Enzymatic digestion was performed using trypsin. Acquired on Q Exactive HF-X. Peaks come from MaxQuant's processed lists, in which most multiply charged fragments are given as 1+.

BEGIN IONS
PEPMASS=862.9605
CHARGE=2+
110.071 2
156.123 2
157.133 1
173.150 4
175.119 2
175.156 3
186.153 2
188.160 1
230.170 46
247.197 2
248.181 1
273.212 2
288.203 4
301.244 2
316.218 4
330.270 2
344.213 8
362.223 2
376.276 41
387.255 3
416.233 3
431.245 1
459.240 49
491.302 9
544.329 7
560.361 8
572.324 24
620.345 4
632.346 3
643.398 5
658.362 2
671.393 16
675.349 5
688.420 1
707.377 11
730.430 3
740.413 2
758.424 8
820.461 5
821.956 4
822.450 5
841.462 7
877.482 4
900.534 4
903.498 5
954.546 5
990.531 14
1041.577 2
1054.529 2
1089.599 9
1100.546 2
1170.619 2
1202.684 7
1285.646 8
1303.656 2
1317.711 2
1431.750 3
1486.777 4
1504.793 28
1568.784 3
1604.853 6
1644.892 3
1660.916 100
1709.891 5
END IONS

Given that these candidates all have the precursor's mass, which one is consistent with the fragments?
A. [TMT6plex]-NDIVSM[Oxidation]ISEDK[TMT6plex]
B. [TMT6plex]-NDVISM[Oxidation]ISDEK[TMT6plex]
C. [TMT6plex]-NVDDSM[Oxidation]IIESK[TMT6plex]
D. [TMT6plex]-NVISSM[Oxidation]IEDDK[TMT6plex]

A, that is, [TMT6plex]-NDIVSM[Oxidation]ISEDK[TMT6plex].

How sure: very high, 99%
Assigned peaks: 376.28: y1, 491.30: y2, 620.35: y3, 707.38: y4, 820.46: y5, 1054.53: y7, 344.21: b1, 459.24: b2, 572.32: b3, 671.39: b4, 758.42: b5, 903.50: y6-CH4SO, 990.53: y7-CH4SO, 1089.60: y8-CH4SO, 1202.68: y9-CH4SO, 1317.71: y10-CH4SO, 740.41: b5-H2O, 841.46: b6-CH4SO, 954.55: b7-CH4SO, 1041.58: b8-CH4SO, 1170.62: b9-CH4SO, 1285.65: b10-CH4SO, 316.22: a1, 431.25: a2, 544.33: a3, 643.40: a4, 730.43: a5, 230.17: cleaved tag